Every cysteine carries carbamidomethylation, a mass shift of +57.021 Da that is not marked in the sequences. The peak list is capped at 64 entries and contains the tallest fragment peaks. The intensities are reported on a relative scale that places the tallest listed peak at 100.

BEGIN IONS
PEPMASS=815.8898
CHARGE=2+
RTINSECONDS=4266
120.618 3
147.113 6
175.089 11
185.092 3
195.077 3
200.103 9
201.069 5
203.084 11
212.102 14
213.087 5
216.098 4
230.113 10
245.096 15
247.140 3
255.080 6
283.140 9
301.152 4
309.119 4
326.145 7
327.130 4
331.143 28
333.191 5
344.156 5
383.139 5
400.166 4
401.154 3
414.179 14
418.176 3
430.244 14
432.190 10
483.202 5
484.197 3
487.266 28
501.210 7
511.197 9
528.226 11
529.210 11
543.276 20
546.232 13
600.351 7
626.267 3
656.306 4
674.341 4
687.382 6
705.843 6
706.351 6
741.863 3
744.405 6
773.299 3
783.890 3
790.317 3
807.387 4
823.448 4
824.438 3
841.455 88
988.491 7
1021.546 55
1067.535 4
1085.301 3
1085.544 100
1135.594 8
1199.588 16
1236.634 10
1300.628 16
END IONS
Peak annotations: 147.113 [y1], 333.191 [y2], 430.244 [y3], 487.266 [y4], 600.351 [y5], 687.382 [y6], 744.405 [y7], 841.455 [y8], 988.491 [y9], 1085.544 [y10], 543.276 [y10++], 1199.588 [y11], 1300.628 [y12], 203.084 [b2], 331.143 [b3], 432.190 [b4], 546.232 [b5], 790.317 [b7], 823.448 [y8-H2O], 1021.546 [y10-CH4SO], 1067.535 [y10-H2O], 1135.594 [y11-CH4SO], 1236.634 [y12-CH4SO], 705.843 [y13-H2O++], 414.179 [b4-H2O], 528.226 [b5-H2O], 529.210 [b5-NH3], 773.299 [b7-NH3], 175.089 [a2], 783.890 [p-CH4SO++], 200.103 [int(AQ)], 212.102 [int(NP)], 216.098 [int(TN)], 230.113 [int(QT)], 245.096 [int(PM[Oxidation])], 283.140 [int(AQT-H2O)], 301.152 [int(AQT)], 326.145 [int(QTN-H2O)], 344.156 [int(QTN)], 706.351 [y13-H2O++ isotope]
Best match: MAQTNPM[Oxidation]PGSLGPWK
ID confidence: confident
Could also be: nothing close
Elemental formula: C71H111N19O21S2
Theoretical neutral mass: 1629.7643 Da
Precursor mass error: +0.4 ppm
Backbone bonds with an ion: 13 of 14
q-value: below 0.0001
Neutral mass: 1629.765 Da
Order not fixed by the main ion series: M1-A2

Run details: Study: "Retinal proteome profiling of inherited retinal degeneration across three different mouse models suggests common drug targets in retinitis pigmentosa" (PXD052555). Sampled organism(s): Mus musculus. Recorded for this sample: material: retina; genotype: Pde6b rd10 homozygous; health: retinitis pigmentosa model; time: postnatal day 38; setting: dark rearing to postnatal day 28, then cyclic light rearing for 9 days; sex: female. Proteins were cut into peptides with trypsin. Instrument and fragmentation method: Q Exactive, HCD.